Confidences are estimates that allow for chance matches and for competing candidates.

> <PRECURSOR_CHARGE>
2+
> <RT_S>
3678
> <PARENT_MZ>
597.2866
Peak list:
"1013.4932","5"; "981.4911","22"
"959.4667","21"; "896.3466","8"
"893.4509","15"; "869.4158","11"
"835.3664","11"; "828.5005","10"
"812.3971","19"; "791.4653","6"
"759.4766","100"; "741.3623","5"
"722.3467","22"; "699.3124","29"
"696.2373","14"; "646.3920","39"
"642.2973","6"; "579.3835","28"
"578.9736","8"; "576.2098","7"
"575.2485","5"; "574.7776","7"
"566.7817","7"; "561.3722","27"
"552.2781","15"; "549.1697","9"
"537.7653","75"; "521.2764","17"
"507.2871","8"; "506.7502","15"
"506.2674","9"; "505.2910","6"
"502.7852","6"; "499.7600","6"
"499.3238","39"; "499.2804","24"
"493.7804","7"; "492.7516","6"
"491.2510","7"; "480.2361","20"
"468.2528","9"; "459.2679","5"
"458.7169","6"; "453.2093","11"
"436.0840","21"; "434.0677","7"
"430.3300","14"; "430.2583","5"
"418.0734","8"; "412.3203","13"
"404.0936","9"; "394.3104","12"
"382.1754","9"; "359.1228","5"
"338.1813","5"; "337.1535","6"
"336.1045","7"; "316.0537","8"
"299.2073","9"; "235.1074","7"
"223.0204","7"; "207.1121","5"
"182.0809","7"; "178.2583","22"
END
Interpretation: YAFLM(+15.99)VDRY, probability 99%
Modified residues: oxidation on M5
Monoisotopic mass: 1192.5587 Da
Precursor mass error: -0.0 ppm
Bonds covered: 7 of 8
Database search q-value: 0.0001
Organism: Homo sapiens
Observed mass: 1192.559 Da
Order taken from the database: Y1-A2
Assignments: 182.0809 (y1), 338.1813 (y2), 453.2093 (y3), 552.2781 (y4), 699.3124 (y5), 812.3971 (y6), 959.4667 (y7), 480.2361 (y7++), 235.1074 (b2), 382.1754 (b3), 642.2973 (b5), 741.3623 (b6), 506.7502 (b8++), 207.1121 (a2)

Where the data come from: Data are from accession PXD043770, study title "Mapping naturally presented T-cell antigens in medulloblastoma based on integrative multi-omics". The origin of the sample is Homo sapiens. Experimental condition: material: brain tumor tissue; clinical group: medulloblastoma; extract: HLA class I immunoprecipitation (W6/32). No enzymatic digestion preceded the measurement of these peptides. MS2 spectra: CID, acquired on Orbitrap Fusion Lumos.